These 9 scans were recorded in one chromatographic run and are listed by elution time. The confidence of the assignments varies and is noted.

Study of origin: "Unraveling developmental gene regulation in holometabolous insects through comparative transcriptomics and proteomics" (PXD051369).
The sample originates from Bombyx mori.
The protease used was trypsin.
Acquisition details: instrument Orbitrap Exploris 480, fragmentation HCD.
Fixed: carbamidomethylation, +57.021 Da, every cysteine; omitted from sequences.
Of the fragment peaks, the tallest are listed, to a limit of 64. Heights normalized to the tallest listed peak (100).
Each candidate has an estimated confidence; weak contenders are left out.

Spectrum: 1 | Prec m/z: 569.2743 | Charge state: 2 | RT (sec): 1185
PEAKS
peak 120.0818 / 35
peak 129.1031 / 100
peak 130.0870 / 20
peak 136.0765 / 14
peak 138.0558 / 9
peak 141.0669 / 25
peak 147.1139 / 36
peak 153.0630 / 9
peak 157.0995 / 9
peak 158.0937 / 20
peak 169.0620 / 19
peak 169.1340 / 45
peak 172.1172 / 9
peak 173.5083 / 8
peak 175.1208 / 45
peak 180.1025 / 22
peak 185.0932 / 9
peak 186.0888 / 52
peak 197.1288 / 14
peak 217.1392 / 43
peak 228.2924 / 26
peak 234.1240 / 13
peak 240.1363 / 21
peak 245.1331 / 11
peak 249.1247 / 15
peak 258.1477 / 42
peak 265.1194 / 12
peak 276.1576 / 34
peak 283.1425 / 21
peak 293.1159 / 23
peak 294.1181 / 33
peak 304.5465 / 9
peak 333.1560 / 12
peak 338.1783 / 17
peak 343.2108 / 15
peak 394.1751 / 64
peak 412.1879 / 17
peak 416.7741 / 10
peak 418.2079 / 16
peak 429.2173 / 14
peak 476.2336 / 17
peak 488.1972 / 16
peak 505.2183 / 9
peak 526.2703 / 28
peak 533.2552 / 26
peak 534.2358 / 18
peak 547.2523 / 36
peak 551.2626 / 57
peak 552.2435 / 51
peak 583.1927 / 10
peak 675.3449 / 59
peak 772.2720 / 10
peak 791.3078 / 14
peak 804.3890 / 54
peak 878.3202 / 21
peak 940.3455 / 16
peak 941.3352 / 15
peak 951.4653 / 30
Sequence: ANFEKENER isolated at M+1 - near certain
Elemental formula: C47H73N15O18 | Share of listed intensity explained: 31%
Peak annotations: 120.0818 imm. F | 158.0937 a2 | 169.0620 b2-17 | 175.1208 y1 | 186.0888 b2 | 265.1194 y4-18^2 | 333.1560 b3 | 338.1783 y5^2 | 418.2079 y3 | 476.2336 y7^2 | 533.2552 y8^2 | 547.2523 y4 | 675.3449 y5 | 804.3890 y6 | 951.4653 y7

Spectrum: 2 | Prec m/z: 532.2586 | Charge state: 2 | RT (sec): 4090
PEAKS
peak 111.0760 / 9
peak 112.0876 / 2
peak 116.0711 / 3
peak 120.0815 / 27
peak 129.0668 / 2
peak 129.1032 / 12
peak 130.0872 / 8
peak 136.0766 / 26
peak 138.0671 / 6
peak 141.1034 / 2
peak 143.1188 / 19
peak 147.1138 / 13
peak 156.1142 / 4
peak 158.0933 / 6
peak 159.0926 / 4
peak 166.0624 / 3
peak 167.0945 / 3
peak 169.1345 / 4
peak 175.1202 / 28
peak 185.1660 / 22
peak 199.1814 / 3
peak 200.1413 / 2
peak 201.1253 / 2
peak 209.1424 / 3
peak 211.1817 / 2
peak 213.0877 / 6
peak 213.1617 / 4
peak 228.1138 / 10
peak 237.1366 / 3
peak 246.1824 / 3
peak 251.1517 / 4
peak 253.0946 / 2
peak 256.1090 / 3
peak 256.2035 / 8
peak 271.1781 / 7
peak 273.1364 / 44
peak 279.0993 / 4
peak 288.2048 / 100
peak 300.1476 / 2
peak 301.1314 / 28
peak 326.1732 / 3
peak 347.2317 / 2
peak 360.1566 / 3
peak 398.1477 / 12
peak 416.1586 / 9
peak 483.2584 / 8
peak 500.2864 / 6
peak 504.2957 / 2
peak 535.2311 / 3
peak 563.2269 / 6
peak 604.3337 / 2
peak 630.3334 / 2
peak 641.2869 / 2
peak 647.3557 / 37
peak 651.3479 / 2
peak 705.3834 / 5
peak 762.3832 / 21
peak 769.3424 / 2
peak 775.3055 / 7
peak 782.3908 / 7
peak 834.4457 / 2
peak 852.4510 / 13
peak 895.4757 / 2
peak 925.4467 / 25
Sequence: HYDFPDLR isolated at M+1 - near certain
Elemental formula: C49H67N13O14 | Share of listed intensity explained: 67% | Protein match: Uncharacterized protein (A0A8R2QZV4) | Species: Bombyx mori
Peak annotations: 112.0876 imm. R-17 | 120.0815 imm. F | 136.0766 imm. Y | 158.0933 y1-17 | 175.1202 y1 | 213.0877 internal PD | 271.1781 y2-17 | 273.1364 a2 | 279.0993 internal YD | 288.2048 y2 | 301.1314 b2 | 326.1732 internal PDL | 360.1566 internal DFP | 398.1477 b3-18 | 416.1586 b3 | 483.2584 y4-17 | 500.2864 y4 | 535.2311 a4 | 563.2269 b4 | 630.3334 y5-17 | 647.3557 y5 | 762.3832 y6 | 775.3055 b6 | 925.4467 y7

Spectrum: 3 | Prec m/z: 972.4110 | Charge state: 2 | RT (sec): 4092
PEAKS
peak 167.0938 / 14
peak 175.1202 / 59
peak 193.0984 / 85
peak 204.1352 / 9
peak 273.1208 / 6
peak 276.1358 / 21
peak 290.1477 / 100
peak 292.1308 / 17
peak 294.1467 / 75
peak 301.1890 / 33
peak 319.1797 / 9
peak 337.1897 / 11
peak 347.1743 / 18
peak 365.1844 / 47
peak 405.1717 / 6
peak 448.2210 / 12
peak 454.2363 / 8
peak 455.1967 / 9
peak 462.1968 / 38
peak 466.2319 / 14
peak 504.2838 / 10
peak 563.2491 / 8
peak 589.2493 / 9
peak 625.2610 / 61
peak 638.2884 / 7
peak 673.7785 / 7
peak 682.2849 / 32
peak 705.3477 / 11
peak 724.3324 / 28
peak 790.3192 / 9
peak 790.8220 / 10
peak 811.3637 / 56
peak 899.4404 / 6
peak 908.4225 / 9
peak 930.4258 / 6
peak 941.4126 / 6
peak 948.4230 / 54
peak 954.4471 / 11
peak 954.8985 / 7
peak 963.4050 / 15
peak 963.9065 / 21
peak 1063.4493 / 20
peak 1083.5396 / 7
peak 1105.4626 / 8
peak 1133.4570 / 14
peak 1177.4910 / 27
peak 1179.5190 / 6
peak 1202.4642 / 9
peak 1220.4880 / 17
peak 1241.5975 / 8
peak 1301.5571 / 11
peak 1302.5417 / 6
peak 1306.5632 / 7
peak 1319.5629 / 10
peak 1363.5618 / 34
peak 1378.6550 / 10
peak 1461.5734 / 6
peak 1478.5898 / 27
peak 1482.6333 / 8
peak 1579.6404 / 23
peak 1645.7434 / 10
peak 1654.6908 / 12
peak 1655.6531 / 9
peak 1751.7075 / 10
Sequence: unassigned

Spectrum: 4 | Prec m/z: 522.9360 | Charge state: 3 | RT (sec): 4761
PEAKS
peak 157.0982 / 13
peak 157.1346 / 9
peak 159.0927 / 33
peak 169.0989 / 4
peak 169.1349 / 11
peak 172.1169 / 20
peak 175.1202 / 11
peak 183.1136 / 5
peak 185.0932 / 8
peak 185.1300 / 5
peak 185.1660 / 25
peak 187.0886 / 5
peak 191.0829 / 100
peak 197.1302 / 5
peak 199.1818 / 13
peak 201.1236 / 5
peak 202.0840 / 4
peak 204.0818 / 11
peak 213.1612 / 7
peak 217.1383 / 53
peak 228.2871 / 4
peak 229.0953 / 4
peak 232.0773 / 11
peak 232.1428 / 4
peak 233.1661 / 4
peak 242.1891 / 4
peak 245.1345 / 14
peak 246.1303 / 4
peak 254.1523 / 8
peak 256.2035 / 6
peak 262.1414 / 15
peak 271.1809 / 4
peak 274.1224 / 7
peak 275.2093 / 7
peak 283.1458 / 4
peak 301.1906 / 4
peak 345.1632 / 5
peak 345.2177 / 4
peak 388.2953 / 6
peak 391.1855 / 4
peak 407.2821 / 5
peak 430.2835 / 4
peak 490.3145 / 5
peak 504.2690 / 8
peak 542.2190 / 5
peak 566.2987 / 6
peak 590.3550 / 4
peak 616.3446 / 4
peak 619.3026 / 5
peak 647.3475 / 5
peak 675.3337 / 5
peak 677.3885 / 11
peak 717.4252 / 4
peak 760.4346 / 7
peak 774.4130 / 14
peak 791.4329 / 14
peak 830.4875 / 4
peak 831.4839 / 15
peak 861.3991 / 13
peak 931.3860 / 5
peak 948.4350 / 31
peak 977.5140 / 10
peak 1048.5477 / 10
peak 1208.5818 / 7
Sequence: MLICAWNSSDLKK isolated at M+1 - near certain
Elemental formula: C68H112N18O20S2 | Share of listed intensity explained: 28% | Protein match: Thymidylate synthase (692978, Q2F5K5) | Species: Bombyx mori
Peak annotations: 159.0927 imm. W | 217.1383 a2 | 245.1345 b2 | 275.2093 y2 | 345.1632 internal ICA | 388.2953 y3 | 590.3550 y5 | 677.3885 y6 | 774.4130 y7-17 | 791.4329 y7 | 977.5140 y8 | 1048.5477 y9 | 1208.5818 y10

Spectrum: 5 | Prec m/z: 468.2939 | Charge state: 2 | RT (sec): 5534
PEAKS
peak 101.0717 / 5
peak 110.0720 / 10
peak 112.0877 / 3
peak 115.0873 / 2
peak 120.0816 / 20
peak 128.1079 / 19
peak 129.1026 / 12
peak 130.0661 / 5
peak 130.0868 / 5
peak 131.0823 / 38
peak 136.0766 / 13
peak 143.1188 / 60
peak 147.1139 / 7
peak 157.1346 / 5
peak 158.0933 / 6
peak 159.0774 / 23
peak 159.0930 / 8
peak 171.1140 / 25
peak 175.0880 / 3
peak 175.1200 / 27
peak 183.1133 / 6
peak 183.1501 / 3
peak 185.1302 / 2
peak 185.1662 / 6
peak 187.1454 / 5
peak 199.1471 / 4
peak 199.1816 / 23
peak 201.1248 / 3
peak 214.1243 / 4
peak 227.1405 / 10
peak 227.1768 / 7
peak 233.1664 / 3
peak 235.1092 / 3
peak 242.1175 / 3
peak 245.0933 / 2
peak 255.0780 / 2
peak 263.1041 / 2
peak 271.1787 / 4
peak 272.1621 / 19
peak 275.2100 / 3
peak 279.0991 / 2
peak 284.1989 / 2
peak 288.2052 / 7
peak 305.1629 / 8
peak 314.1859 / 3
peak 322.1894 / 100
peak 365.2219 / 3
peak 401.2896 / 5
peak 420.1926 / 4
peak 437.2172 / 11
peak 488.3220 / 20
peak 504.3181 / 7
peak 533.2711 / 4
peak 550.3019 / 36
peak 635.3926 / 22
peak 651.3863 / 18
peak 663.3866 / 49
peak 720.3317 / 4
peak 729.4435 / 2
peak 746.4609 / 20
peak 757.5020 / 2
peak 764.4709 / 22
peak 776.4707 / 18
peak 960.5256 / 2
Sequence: IGLYVNKK isolated at M+1 - very likely
Elemental formula: C44H75N11O11 | Share of listed intensity explained: 24% | Protein match: Large ribosomal subunit protein mL44 (A0A8R2M326) | Species: Bombyx mori
Peak annotations: 129.1026 y1-18 | 130.0868 y1-17 | 136.0766 imm. Y | 143.1188 a2 | 147.1139 y1 | 171.1140 b2 | 275.2100 y2 | 284.1989 b3 | 488.3220 y4 | 651.3863 y5 | 764.4709 y6

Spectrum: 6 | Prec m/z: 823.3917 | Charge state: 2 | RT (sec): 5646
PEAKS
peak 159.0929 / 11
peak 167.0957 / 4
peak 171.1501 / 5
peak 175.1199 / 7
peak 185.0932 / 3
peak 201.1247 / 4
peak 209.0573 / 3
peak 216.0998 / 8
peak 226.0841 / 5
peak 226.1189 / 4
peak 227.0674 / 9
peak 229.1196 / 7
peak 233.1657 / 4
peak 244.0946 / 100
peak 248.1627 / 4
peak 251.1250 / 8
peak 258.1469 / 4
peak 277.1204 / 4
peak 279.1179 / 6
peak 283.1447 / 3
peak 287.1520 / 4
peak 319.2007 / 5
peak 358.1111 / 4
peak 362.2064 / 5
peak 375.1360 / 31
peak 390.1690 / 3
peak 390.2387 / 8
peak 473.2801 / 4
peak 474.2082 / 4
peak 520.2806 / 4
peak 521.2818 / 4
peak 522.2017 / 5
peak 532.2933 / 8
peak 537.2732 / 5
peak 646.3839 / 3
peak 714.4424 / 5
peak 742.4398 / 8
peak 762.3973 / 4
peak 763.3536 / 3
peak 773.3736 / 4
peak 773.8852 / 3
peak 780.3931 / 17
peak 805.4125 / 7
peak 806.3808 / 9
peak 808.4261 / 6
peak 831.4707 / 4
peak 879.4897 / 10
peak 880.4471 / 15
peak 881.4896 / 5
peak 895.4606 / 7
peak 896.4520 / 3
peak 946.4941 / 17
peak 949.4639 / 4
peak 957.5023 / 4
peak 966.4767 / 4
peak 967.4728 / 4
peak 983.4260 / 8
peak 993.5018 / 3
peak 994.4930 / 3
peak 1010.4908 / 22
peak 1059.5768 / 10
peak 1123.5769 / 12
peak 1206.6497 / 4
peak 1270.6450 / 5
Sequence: DQMFLN[+0.9840]SSALM[+15.9949]AATK isolated at M+1 - very likely
Elemental formula: C69H113N17O25S2 | Share of listed intensity explained: 57%
Peak annotations: 201.1247 internal LN[+0.9840]-28 | 216.0998 a2 | 226.0841 b2-18 | 227.0674 b2-17 | 229.1196 internal LN[+0.9840] | 244.0946 b2 | 248.1627 y2 | 251.1250 internal MF-28 | 279.1179 internal MF | 319.2007 y3 | 358.1111 b3-17 | 375.1360 b3 | 390.2387 y4 | 522.2017 b4 | 537.2732 y5 | 808.4261 y8 | 895.4606 y9 | 946.4941 y10-64 | 1010.4908 y10 | 1059.5768 y11-64 | 1123.5769 y11 | 1206.6497 y12-64 | 1270.6450 y12

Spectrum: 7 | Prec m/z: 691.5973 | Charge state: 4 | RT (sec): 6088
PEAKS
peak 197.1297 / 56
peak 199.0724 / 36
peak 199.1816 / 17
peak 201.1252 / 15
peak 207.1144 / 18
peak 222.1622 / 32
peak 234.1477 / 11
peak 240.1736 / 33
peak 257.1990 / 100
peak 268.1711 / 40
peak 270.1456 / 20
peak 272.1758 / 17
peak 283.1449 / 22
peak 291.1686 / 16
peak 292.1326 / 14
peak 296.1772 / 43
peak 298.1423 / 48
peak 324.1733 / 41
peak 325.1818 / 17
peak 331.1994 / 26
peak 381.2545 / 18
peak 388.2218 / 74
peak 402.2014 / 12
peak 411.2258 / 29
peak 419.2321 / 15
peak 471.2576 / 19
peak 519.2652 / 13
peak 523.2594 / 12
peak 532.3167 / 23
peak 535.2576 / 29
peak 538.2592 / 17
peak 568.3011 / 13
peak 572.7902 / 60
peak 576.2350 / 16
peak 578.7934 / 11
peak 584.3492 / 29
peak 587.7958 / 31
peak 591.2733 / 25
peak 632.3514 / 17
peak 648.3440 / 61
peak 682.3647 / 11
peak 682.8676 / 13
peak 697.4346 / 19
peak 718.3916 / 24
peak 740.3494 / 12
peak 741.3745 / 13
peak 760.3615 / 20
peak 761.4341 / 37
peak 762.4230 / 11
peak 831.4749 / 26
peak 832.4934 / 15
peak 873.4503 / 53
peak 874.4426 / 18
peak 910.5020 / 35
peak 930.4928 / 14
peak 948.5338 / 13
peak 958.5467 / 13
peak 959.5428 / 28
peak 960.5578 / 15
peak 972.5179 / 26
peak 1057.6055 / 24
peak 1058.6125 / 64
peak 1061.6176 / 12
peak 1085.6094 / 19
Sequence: LIRNNKMNCMEYAYQLWLQGSK isolated at M+3 - very likely
Elemental formula: C121H190N34O34S3 | Share of listed intensity explained: 16%
Peak annotations: 199.1816 a2 | 234.1477 y2 | 291.1686 y3 | 402.2014 y4-17 | 419.2321 y4 | 471.2576 y8-18^2 | 523.2594 b12^3 | 532.3167 y5 | 572.7902 b9^2 | 718.3916 y6 | 831.4749 y7 | 959.5428 y8

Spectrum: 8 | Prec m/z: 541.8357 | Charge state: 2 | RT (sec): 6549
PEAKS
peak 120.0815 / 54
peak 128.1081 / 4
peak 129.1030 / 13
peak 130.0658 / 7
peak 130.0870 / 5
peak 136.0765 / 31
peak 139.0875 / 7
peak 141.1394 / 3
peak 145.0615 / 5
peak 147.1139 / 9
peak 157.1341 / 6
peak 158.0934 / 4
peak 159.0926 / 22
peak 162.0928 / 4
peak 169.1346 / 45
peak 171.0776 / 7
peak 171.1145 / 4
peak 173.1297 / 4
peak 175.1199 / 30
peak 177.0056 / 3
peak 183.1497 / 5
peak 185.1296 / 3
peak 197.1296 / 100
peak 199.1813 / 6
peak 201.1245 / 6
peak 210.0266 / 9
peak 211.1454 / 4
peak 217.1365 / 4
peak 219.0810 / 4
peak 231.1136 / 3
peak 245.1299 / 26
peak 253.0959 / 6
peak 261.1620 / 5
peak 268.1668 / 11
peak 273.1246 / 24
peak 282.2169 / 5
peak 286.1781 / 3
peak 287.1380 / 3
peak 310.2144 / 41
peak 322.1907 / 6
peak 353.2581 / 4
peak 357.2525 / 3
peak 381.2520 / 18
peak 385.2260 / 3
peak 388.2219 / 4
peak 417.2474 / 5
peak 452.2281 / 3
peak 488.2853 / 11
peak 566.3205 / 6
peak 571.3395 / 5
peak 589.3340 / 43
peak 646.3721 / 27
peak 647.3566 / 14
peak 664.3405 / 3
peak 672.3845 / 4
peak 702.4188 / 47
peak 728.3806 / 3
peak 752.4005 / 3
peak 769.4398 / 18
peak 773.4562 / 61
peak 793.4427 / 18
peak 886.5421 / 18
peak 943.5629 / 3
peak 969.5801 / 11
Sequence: [+26.0157]-LGLALTALER - very likely
Precursor mass error: +6.7 ppm | Share of listed intensity explained: 53% | Protein match: SGTA homodimerisation domain-containing protein (A0A8R2DLT3) | Species: Bombyx mori
Peak annotations: 157.1341 internal LA-28 | 158.0934 y1-17 | 169.1346 a2 | 171.1145 internal GL | 175.1199 y1 | 185.1296 internal LA | 197.1296 b2 | 268.1668 internal ALT-18 | 282.2169 a3 | 286.1781 internal ALT | 287.1380 y2-17 | 310.2144 b3 | 353.2581 a4 | 381.2520 b4 | 417.2474 y3 | 488.2853 y4 | 589.3340 y5 | 702.4188 y6 | 773.4562 y7 | 886.5421 y8 | 943.5629 y9

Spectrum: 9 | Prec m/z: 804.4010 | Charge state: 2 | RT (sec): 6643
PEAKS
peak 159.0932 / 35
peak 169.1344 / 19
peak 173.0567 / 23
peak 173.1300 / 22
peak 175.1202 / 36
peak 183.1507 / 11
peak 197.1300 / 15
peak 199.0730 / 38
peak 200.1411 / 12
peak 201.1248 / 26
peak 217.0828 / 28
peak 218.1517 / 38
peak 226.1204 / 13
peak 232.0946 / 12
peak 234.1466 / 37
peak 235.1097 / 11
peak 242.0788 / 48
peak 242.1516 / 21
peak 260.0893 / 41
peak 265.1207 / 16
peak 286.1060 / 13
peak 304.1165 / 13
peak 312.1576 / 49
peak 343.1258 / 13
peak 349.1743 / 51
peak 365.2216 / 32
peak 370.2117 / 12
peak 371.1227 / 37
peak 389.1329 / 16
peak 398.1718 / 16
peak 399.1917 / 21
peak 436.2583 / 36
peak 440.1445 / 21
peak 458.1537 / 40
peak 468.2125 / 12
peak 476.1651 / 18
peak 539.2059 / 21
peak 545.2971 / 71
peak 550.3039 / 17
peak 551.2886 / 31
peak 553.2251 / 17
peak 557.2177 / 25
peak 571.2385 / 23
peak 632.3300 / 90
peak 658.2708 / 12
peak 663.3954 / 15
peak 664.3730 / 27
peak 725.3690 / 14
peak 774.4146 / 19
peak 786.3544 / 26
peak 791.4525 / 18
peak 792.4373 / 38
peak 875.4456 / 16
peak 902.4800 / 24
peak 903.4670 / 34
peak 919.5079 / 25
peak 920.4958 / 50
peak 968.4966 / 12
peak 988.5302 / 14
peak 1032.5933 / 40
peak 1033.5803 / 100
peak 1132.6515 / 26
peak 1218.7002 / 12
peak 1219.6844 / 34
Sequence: DGSESVLQQLN[+0.9840]AFAK - very likely; alternatively DGSESVLQQ[+0.9840]LNAFAK - long shot
Elemental formula: C69H110N18O26 | Precursor mass error: +2.2 ppm | Share of listed intensity explained: 50%
Peak annotations under the best match: 173.0567 b2 | 199.0730 internal SE-18 | 200.1411 y2-18 | 201.1248 y2-17 | 217.0828 internal SE | 218.1517 y2 | 232.0946 a3 | 242.0788 b3-18 | 242.1516 internal LQ | 260.0893 b3 | 286.1060 internal SES-18 | 304.1165 internal SES | 365.2216 y3 | 370.2117 internal LQQ | 371.1227 b4-18 | 389.1329 b4 | 436.2583 y4 | 458.1537 b5-18 | 476.1651 b5 | 551.2886 y5 | 557.2177 b6-18 | 664.3730 y6 | 792.4373 y7 | 903.4670 y8-17 | 920.4958 y8 | 1033.5803 y9 | 1132.6515 y10 | 1219.6844 y11